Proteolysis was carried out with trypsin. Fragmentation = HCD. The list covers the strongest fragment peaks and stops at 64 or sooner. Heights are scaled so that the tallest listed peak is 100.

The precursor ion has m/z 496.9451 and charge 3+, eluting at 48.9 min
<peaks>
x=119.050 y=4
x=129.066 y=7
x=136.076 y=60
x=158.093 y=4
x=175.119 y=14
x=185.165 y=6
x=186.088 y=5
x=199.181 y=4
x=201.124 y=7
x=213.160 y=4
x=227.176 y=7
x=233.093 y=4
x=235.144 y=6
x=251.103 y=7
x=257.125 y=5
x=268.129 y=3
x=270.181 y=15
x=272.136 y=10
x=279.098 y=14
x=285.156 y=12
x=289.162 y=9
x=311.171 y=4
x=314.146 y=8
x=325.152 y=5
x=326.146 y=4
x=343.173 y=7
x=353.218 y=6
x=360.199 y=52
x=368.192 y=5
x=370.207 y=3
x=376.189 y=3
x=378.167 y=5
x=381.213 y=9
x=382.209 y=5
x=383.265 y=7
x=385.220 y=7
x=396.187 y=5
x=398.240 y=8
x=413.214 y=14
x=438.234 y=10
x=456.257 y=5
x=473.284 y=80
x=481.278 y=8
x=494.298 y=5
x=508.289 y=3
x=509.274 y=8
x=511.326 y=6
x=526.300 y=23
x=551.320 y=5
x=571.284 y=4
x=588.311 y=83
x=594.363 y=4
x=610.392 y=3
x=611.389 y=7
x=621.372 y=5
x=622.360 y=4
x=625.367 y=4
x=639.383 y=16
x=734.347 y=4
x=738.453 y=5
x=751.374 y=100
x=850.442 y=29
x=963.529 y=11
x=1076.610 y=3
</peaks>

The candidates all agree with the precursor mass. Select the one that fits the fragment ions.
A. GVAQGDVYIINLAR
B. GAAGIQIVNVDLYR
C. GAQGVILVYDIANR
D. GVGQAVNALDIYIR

GAQGVILVYDIANR, candidate C.

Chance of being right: 99%
Explained peaks: 129.066: b2; 136.076: imm Y; 158.093: y1-NH3; 175.119: y1; 185.165: VI-CO internal; 186.088: QG internal; 199.181: IL-CO internal; 213.160: VI internal; 227.176: IL internal; 251.103: YD-CO internal; 257.125: b3; 270.181: GVI internal; 272.136: y2-NH3; 279.098: YD internal; 285.156: QGV internal; 289.162: y2; 314.146: b4; 343.173: y3-NH3; 360.199: y3; 376.189: y6++; 378.167: VYD internal; 383.265: GVIL internal; 385.220: a5; 396.187: b5-NH3; 398.240: QGVI internal; 413.214: b5; 456.257: y4-NH3; 473.284: y4; 508.289: b6-H2O; 509.274: b6-NH3; 526.300: b6; 571.284: y5-NH3; 588.311: y5; 611.389: a7; 621.372: b7-H2O; 622.360: b7-NH3; 639.383: b7; 734.347: y6-NH3; 738.453: b8; 751.374: y6; 850.442: y7; 963.529: y8; 1076.610: y9